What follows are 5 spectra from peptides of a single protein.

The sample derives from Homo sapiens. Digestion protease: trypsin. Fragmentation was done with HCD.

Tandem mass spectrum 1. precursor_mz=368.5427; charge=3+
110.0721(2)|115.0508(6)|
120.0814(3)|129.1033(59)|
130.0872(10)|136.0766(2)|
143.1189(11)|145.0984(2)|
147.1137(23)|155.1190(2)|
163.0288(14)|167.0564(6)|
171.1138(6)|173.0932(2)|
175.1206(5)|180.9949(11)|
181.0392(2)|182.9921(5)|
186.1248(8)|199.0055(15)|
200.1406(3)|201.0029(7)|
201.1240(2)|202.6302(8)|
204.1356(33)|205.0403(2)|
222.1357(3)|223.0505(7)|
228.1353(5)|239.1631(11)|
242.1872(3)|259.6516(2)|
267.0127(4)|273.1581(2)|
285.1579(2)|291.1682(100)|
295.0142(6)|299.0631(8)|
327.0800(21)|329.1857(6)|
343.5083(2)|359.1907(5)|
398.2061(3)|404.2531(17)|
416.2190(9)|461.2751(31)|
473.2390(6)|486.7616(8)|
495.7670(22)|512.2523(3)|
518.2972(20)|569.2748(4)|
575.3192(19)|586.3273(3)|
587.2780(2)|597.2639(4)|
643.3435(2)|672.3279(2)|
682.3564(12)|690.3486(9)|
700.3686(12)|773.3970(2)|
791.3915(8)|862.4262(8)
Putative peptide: IKATDGGGLSGK
Reliability: secure, 99%
Labelled peaks: 115.0508: GG internal; 129.1033: y1-H2O; 130.0872: y1-NH3; 143.1189: GL-CO internal; 145.0984: AT-CO internal; 147.1137: y1; 171.1138: GL internal; 173.0932: AT internal; 186.1248: y2-H2O; 200.1406: KA internal; 201.1240: LS internal; 202.6302: y4++; 204.1356: y2; 222.1357: y5-H2O++; 228.1353: GGL internal; 242.1872: b2; 259.6516: y6++; 273.1581: y3-H2O; 285.1579: GGGL internal; 291.1682: y3; 404.2531: y4; 416.2190: KATD internal; 461.2751: y5; 486.7616: y11-H2O++; 495.7670: y11++; 518.2972: y6; 575.3192: y7; 586.3273: b6; 643.3435: b7; 682.3564: b8-H2O; 690.3486: y8; 700.3686: b8; 791.3915: y9; 862.4262: y10

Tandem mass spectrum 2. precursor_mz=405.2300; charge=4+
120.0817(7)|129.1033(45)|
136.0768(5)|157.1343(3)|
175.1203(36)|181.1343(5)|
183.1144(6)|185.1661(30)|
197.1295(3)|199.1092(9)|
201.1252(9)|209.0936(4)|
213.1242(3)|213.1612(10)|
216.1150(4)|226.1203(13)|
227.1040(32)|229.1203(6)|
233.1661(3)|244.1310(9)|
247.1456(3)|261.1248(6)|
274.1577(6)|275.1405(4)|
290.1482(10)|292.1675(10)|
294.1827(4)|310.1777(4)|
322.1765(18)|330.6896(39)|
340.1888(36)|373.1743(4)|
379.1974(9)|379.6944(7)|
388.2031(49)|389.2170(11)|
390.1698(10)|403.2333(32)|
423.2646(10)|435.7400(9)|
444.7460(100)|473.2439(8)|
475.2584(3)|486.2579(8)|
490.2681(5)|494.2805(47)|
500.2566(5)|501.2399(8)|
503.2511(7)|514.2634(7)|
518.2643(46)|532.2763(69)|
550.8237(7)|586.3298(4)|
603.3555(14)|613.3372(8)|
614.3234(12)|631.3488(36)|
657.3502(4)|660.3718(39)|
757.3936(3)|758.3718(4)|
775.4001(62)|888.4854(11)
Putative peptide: KYPELVLDKELDR
Reliability: secure, 99%
Labelled peaks: 136.0768: imm. Y; 175.1203: y1; 185.1661: LV-CO internal; 199.1092: PE-CO internal; 201.1252: LD-CO internal; 209.0936: PE-H2O internal; 213.1612: LV internal; 227.1040: PE internal; 229.1203: LD internal; 244.1310: DK internal; 261.1248: YP internal; 274.1577: b2-H2O; 275.1405: b2-NH3; 290.1482: y2; 292.1675: b2; 322.1765: y5-NH3++; 330.6896: y5++; 340.1888: PEL internal; 373.1743: DKE internal; 379.1974: y6-H2O++; 379.6944: y6-NH3++; 388.2031: y6++; 389.2170: b3; 390.1698: YPE internal; 403.2333: y3; 435.7400: y7-H2O++; 444.7460: y7++; 486.2579: LDKE internal; 490.2681: a4; 494.2805: y8++; 500.2566: b4-H2O; 501.2399: b4-NH3; 503.2511: YPEL internal; 514.2634: y4-H2O; 518.2643: b4; 532.2763: y4; 550.8237: y9++; 603.3555: a5; 613.3372: b5-H2O; 614.3234: b5-NH3; 631.3488: b5; 660.3718: y5; 757.3936: y6-H2O; 758.3718: y6-NH3; 775.4001: y6; 888.4854: y7

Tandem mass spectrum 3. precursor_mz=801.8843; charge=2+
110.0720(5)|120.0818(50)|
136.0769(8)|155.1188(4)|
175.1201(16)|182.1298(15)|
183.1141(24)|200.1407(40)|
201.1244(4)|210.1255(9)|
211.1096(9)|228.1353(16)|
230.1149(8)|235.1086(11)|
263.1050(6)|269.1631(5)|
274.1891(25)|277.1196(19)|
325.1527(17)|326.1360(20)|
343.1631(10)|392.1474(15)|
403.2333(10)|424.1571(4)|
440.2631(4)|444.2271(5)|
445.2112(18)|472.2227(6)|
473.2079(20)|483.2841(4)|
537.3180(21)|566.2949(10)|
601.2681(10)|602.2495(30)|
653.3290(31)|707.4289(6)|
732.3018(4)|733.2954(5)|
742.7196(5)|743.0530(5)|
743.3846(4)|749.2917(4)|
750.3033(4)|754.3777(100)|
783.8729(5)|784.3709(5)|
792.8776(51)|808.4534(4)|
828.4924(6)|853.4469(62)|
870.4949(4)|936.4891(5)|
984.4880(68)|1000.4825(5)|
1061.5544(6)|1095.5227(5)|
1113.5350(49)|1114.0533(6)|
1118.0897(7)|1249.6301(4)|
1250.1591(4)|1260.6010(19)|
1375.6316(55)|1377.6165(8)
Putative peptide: QVDFEMVTSYEVR
Reliability: secure, 99%
Labelled peaks: 120.0818: imm. F; 136.0769: imm. Y; 175.1201: y1; 183.1141: VT-H2O internal; 200.1407: a2; 201.1244: VT internal; 210.1255: b2-H2O; 211.1096: b2-NH3; 228.1353: b2; 235.1086: DF-CO internal; 263.1050: DF internal; 274.1891: y2; 277.1196: FE internal; 325.1527: b3-H2O; 326.1360: b3-NH3; 343.1631: b3; 392.1474: DFE internal; 403.2333: y3; 472.2227: b4-H2O; 473.2079: b4-NH3; 566.2949: y4; 601.2681: b5-H2O; 602.2495: b5-NH3; 653.3290: y5; 732.3018: b6-H2O; 733.2954: b6-NH3; 754.3777: y6; 792.8776: precursor-H2O++; 853.4469: y7; 984.4880: y8; 1095.5227: y9-H2O; 1113.5350: y9; 1260.6010: y10; 1375.6316: y11

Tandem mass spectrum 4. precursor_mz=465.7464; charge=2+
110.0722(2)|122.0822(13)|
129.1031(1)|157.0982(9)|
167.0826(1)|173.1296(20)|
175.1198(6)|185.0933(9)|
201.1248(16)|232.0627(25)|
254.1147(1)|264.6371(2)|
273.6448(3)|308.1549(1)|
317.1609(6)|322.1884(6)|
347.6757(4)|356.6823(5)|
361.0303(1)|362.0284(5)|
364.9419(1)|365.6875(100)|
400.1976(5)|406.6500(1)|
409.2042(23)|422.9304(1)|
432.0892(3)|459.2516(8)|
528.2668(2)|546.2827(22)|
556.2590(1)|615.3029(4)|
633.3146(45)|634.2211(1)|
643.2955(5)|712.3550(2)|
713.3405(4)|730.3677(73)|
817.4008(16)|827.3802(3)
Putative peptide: ISPSSHFR
Reliability: secure, 99%
Labelled peaks: 110.0722: imm. H; 157.0982: SP-CO internal; 167.0826: SP-H2O internal; 173.1296: a2; 175.1198: y1; 185.0933: SP internal; 201.1248: b2; 264.6371: y4-H2O++; 273.6448: y4++; 308.1549: y5-H2O++; 317.1609: y5++; 322.1884: y2; 356.6823: y6-H2O++; 365.6875: y6++; 400.1976: y7-H2O++; 409.2042: y7++; 459.2516: y3; 528.2668: y4-H2O; 546.2827: y4; 556.2590: PSSHF internal; 615.3029: y5-H2O; 633.3146: y5; 712.3550: y6-H2O; 713.3405: y6-NH3; 730.3677: y6; 817.4008: y7

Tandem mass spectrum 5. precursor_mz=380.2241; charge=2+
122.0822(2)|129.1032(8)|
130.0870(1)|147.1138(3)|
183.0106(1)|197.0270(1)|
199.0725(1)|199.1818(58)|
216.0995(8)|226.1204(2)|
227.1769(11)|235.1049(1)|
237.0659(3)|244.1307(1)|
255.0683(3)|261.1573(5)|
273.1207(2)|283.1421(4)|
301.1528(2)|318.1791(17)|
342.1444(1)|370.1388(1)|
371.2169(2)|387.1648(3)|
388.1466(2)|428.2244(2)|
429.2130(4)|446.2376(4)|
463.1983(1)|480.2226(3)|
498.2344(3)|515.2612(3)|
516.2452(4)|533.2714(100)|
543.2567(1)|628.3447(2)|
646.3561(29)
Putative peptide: IISQGNK
Reliability: secure, 99%
Labelled peaks: 129.1032: y1-H2O; 130.0870: y1-NH3; 147.1138: y1; 199.1818: a2; 216.0995: SQ internal; 227.1769: b2; 244.1307: y2-NH3; 261.1573: y2; 273.1207: SQG internal; 301.1528: y3-NH3; 318.1791: y3; 371.2169: precursor-H2O++; 387.1648: SQGN internal; 428.2244: y4-H2O; 429.2130: y4-NH3; 446.2376: y4; 515.2612: y5-H2O; 516.2452: y5-NH3; 533.2714: y5; 628.3447: y6-H2O; 646.3561: y6

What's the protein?
Protocadherin beta-16 (PCDHB16, Q9NRJ7).

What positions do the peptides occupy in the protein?
IISQGNK (66-72), ISPSSHFR (172-179), KYPELVLDKELDR (190-202), QVDFEMVTSYEVR (306-318), IKATDGGGLSGK (319-330).

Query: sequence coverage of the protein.
They cover 53 of 776 residues (7%).